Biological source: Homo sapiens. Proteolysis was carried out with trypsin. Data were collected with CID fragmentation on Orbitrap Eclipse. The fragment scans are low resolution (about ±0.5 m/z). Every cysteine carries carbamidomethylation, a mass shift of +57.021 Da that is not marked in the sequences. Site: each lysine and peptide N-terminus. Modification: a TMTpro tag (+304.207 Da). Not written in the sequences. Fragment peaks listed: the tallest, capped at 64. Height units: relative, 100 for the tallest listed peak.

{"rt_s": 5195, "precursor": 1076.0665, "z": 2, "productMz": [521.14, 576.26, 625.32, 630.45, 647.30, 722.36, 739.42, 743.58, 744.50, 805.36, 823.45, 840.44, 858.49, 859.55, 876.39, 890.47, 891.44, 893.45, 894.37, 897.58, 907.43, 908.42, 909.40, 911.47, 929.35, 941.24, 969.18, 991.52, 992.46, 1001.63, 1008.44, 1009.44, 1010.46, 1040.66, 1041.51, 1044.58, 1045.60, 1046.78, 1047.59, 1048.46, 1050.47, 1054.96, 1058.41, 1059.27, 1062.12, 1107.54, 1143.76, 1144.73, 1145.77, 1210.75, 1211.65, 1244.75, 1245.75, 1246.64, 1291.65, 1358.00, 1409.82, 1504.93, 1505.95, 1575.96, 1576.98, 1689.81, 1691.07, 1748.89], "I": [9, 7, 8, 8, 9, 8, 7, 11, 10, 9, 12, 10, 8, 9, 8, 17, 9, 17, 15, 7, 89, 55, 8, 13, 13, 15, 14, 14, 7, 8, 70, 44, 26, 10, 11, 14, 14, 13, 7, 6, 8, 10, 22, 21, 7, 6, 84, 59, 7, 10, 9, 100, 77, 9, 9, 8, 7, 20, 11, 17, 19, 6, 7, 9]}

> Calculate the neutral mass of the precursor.
2150.118 Da, the result of (m/z minus 1.00728) times 2.

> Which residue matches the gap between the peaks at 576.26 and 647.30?
With a residue mass of 71.04, alanine (A) matches the gap of 71.04.

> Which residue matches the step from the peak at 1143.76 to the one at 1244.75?
The gap amounts to 100.99; the matching residue is threonine (T) at residue mass 101.05.

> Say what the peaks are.
576.26 (y5); 630.45 (b3); 647.30 (y6); 743.58 (b4); 858.49 (b5); 890.47 (y8-NH3); 891.44 (y8-NH3 iso1); 897.58 (b6-H2O); 907.43 (y8); 908.42 (y8 iso1); 991.52 (y9-NH3); 992.46 (y9-NH3 iso1); 1008.44 (y9); 1009.44 (y9 iso1); 1044.58 (b7); 1107.54 (y10); 1143.76 (b8); 1144.73 (b8 iso1); 1244.75 (b9); 1245.75 (b9 iso1); 1504.93 (b11); 1505.95 (b11 iso1); 1575.96 (b12); 1576.98 (b12 iso1)

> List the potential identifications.
VLLLDGEVTPYANTNNN
Reliability: 99%

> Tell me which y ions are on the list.
y5, y6, y8, y9 and y10.

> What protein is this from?
Plasma membrane calcium-transporting ATPase 4 (ATP2B4, P23634), residues 1202 to 1218.

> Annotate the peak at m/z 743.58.
It is b4 at m/z 743.58: the first 4 residues (VLLL), charge 1+.